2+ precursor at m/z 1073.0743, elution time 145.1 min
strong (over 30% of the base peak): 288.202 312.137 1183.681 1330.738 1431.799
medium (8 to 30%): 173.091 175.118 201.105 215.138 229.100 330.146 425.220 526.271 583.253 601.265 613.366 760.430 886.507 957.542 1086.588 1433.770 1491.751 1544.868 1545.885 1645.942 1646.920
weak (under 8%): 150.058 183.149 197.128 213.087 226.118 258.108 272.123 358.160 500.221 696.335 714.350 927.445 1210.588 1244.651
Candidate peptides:
  VGDPMTITFPVNLFPLDLR | 99%
PTMs: none
Molecular formula: C100H157N23O27S
Share of listed intensity explained: 76%
Cleavages seen: 10 of 18
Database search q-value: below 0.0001
Observed mass: 2144.134 Da
Residues whose order the peaks leave open: V1-D3, P4-M5, P10-L13, P15-D17
Fragment annotation:
- y10, 1183.681
- y2, 288.202
- y12, 1431.799
- int. PMT-18, 312.137
- y11, 1330.738
- y5, 613.366
- int. PMT, 330.146
- int. PM, 229.100
- y1, 175.118
- y13, 1544.868
- b6, 601.265
- y14, 1645.942
- y6, 760.430
- int. PM-28, 201.105
- b6-18, 583.253
- int. TI, 215.138
- int. PV, 197.128
- b7, 714.350
- b7-18, 696.335
- b3, 272.123
- int. DP, 213.087
- b5, 500.221

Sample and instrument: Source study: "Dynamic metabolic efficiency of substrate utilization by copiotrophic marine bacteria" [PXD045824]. Organisms in this study: Alteromonas macleodii and Ruegeria pomeroyi DSS-3. Sample conditions: strain: DSS-3; material: cells; medium: glucose + acetate. Enzymatic digestion was performed using trypsin. Run on Orbitrap Fusion.